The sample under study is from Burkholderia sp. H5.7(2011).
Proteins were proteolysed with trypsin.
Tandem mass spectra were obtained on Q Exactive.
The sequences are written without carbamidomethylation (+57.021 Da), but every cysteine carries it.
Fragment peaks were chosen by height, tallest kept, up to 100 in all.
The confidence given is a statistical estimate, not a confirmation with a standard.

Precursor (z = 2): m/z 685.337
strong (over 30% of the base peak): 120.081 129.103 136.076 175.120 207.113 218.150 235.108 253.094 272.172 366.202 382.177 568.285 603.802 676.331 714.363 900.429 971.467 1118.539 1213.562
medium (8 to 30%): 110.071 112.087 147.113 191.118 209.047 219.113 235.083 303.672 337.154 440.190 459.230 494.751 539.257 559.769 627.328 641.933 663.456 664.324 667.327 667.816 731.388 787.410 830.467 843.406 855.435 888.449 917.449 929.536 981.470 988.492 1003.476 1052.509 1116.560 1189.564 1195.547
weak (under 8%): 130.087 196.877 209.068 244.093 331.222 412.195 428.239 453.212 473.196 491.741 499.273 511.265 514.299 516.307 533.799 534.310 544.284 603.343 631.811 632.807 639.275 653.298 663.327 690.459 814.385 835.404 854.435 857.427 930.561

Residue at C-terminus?
Arginine (R)

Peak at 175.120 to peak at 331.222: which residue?
Observed difference: 156.102. Matching residue: arginine (R). Residue mass: 156.101.

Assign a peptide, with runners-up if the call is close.
* YAFAGESQANRR	0.99

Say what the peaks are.
175.12: y1, 331.22: y2, 516.31: y4, 731.39: y6, 366.20: y6 2+, 917.45: y8, 459.23: y8 2+, 988.49: y9, 494.75: y9 2+, 568.29: y10 2+, 603.80: y11 2+, 235.11: b2, 382.18: b3, 453.21: b4, 639.28: b6, 1195.55: b11, 428.24: y3-NH3, 499.27: y4-NH3, 627.33: y5-NH3, 714.36: y6-NH3, 843.41: y7-NH3, 900.43: y8-NH3, 971.47: y9-NH3, 1118.54: y10-NH3, 559.77: y10-NH3 2+, 1189.56: y11-NH3, 207.11: a2, 676.33: precursor-H2O 2+, 191.12: int AF-CO, 219.11: int AF, 112.09: Imm-R-NH3, 120.08: Imm-F, 136.08: Imm-Y
Further peaks fit a co-eluting peptide: SGGTHVNISGAAVAK, 2+, precursor 684.87. Ions: 147.11: y1, 218.15: y2, 440.19: b5, 539.26: b6, 603.34: y7, 653.30: b7, 830.47: y9, 929.54: y10, 981.47: b11, 1052.51: b12